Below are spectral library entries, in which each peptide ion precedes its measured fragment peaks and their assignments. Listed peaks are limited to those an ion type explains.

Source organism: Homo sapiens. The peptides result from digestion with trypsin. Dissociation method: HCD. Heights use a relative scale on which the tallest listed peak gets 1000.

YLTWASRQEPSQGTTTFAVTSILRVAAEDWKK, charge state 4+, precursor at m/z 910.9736
[129.10, 183] y1-18
[136.08, 611] Imm-Y
[159.09, 177] Imm-W
[249.16, 1000] a2
[275.21, 71] y2
[277.15, 559] b2
[378.20, 302] b3
[461.28, 151] y3
[546.27, 71] b4-18
[758.92, 104] y13^2+
[808.46, 137] y14^2+
[836.11, 191] y23^3+
[843.98, 159] y15^2+
[844.48, 200] y15^2+ isotope
[906.48, 69] precursor-18^4+
[906.72, 168] precursor-17^4+
[906.97, 145] precursor-17^4+ isotope
[907.22, 209] precursor-17^4+ 2nd isotope
[917.51, 205] y16^2+
[968.04, 226] y17^2+
[1002.86, 230] y27^3+
[1018.56, 227] y18^2+
[1026.54, 353] y28^3+
[1069.08, 123] y19^2+
[1088.57, 365] y29^3+
[1097.59, 401] y20^2+
[1122.25, 722] y30^3+
[1135.55, 329] b9
[1159.94, 103] y31^3+
[1205.13, 71] y22^2+
[1253.67, 104] y23^2+
[1319.62, 78] b11
Certainty: near certain, 99%

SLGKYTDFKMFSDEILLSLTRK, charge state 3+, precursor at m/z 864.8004
[120.08, 130] Imm-F
[129.10, 760] y1-18
[173.13, 664] a2
[186.12, 675] GK internal
[201.12, 209] b2
[276.17, 117] FK internal
[386.24, 96] b4
[404.26, 150] y3
[517.35, 218] y4
[531.30, 122] b5-18
[549.31, 272] b5
[604.38, 969] y5
[650.36, 92] b6
[717.46, 1000] y6
[760.86, 96] b13^2+
[765.38, 230] b7
[798.09, 99] y20^3+
[825.38, 102] b14^2+
[830.55, 986] y7
[859.13, 94] precursor-17^3+
[881.93, 117] b15^2+
[912.45, 220] b8
[914.51, 145] y15^2+
[943.63, 332] y8
[1022.55, 191] y17^2+
[1040.55, 144] b9
[1072.68, 272] y9
[1104.08, 318] y18^2+
[1187.71, 192] y10
[1196.64, 194] y20^2+
[1274.74, 358] y11
[1421.81, 277] y12
[1552.85, 190] y13
Certainty: near certain, 99%

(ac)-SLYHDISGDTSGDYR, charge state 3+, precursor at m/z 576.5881
[110.07, 94] Imm-H
[136.08, 153] Imm-Y
[175.12, 91] y1
[215.14, 191] a2
[253.09, 101] HD internal
[260.09, 98] SGD internal
[320.64, 144] b5-18^2+
[338.18, 1000] y2
[420.70, 110] b7-18^2+
[453.21, 99] y3
[510.23, 512] y4
[597.26, 628] y5
[640.27, 330] b5-18
[658.28, 101] b5
[698.31, 247] y6
[753.36, 194] b6-18
[771.36, 119] b6
[840.39, 102] b7-18
[852.34, 84] y8-18
[1030.45, 132] b9
Certainty: near certain, 99%